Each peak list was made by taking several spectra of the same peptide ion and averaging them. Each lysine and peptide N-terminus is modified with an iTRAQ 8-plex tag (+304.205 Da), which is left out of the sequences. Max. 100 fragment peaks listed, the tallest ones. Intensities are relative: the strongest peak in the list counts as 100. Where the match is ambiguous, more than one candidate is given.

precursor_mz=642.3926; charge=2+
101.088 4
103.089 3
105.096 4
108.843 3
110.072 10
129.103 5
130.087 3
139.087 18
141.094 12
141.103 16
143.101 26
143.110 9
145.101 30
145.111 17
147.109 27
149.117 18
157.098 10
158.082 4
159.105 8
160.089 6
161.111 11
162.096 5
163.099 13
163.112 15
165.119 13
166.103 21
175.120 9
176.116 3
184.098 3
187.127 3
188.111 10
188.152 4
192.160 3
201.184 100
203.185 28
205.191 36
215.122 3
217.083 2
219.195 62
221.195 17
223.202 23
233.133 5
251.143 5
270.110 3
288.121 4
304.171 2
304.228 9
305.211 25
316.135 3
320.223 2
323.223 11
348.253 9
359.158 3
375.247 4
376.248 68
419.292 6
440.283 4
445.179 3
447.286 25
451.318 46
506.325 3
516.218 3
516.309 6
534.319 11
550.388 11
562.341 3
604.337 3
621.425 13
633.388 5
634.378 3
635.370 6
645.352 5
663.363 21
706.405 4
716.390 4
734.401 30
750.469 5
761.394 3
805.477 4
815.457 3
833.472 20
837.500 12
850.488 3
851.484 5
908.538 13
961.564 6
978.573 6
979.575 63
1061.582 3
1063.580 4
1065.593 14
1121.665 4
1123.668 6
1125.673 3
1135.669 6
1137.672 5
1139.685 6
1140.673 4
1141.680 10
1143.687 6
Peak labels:
y1 +K: 451.318
y2 +V: 550.388
y3 +A: 621.425
y4 +E: 750.469
y5 +S: 837.500
y6 +A: 908.538
b1 +A: 376.248
b2 +A: 447.286
b3 +S: 534.319
b4 +E: 663.363
b5 +A: 734.401
b6 +V: 833.472
b3-H2O: 516.309
b4-H2O: 645.352
b5-H2O: 716.390
b6-H2O: 815.457
a1: 348.253
a2: 419.292
a3: 506.325
a4: 635.370
a5: 706.405
a6: 805.477
parent-H2O^2: 633.388
int(ASE-H2O): 270.110
int(ASE): 288.121
int(ASEA): 359.158
cleaved tag: 305.211
Possible peptides:
  AASEAVK (0.99)
PTMs: only the fixed ones
Formula: C42[13C]14H98N14[15N]2O17
Calculated monoisotopic mass: 1282.7706 Da
Intensity explained: 30%
Bonds covered: 6 of 6
Source protein: Small ribosomal subunit protein uS2 (rpsB, P0A7V0)
Position in protein: 75-81
Species: Escherichia coli

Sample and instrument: Taxonomy: Escherichia coli. How were the ions fragmented? By HCD.